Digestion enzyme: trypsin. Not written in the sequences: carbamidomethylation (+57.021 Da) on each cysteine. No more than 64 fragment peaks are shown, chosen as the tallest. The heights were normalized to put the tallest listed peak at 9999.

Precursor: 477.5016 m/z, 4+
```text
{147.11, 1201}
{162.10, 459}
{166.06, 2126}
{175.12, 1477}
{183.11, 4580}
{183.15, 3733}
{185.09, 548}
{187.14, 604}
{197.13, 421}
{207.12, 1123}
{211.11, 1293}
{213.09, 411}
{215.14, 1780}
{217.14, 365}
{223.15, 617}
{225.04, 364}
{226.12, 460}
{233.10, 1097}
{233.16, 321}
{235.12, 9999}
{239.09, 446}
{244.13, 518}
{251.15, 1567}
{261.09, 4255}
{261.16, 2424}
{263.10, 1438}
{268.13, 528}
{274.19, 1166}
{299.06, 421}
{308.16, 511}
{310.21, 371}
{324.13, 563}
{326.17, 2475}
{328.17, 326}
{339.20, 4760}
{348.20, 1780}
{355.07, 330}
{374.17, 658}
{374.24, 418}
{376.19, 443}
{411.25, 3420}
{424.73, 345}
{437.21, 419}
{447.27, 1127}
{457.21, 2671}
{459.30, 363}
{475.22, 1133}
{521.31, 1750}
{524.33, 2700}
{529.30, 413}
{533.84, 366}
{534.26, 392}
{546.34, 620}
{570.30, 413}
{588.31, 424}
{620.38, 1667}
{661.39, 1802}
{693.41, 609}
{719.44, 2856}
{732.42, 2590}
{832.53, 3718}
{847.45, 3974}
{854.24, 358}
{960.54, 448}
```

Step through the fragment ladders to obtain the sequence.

The uncharged mass of the precursor at m/z 477.5016 (4+) is 1905.977 Da.

We read the y series from the C-terminus, starting from water plus a proton (19.018):
y1 175.12: +156.10 = R
y2 274.19: +99.07 = V
y3 411.25: +137.06 = H
y4 524.33: +113.08 = L/I
y5 661.39: +137.06 = H
y6 732.42: +71.03 = A
y7 847.45: +115.03 = D
y8 960.54: +113.09 = L/I
Whole peptide (MH+) minus the last y ion: 946.44 = an unresolved gap

b ladder as read from the N-terminus, with a proton (1.007) as the base:
b2 261.09: +260.08 = perhaps E + M (order unknown)
b3 374.17: +113.08 = L/I
b4 475.22: +101.05 = T
b5 588.31: +113.09 = L/I

b 588.31 plus y 960.54 differs from the neutral mass plus two protons by 359.14 = an unresolved gap

The steps fix [gap 260.08]LTL[gap 359.14]LDAHLHVR, where a mass stands for residues that they leave open. Mass does not tell L from I, so L stands for either.

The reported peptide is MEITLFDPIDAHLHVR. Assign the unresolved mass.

ME weighs 260.083, for the gap of 260.08.
FDP weighs 359.148, for the gap of 359.14.
The whole peptide comes to 1905.977 Da, against 1905.977 measured.

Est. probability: 0.99
Interpreted peaks: 175.12 [y1 +R], 274.19 [y2 +V], 411.25 [y3 +H], 524.33 [y4 +L], 661.39 [y5 +H], 732.42 [y6 +A], 847.45 [y7 +D], 960.54 [y8 +I], 529.30 [y9 2+ +P], 261.09 [b2 +ME], 374.17 [b3 +I], 475.22 [b4 +T], 588.31 [b5 +L], 457.21 [b4-H2O], 570.30 [b5-H2O], 233.10 [a2], 324.13 [int(DAH)], 326.17 [int(DPI)], 376.19 [int(LFD)], 437.21 [int(IDAH)], 534.26 [int(PIDAH)]